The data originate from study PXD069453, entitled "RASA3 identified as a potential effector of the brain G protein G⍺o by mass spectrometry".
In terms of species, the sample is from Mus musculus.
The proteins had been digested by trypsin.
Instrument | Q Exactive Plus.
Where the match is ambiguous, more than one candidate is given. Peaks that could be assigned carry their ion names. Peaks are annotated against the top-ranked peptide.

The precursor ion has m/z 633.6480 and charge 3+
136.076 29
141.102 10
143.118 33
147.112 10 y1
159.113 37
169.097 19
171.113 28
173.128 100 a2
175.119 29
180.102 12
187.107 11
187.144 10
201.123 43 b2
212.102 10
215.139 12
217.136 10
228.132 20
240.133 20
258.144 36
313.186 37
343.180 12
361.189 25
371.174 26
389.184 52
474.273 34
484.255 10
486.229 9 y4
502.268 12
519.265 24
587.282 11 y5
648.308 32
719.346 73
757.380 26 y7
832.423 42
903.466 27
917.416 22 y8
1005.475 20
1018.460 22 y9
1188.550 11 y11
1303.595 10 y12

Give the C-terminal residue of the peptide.
Lysine, written K.

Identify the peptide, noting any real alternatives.
1. SLNPALDGLTC[Carbamidomethyl]GLTSHDK	firm

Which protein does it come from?
WD repeat-containing protein 47 (Wdr47, Q8CGF6), residues 312 to 329.

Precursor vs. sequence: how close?
Referenced to the computed m/z of 633.6474, the error is +0.9 ppm.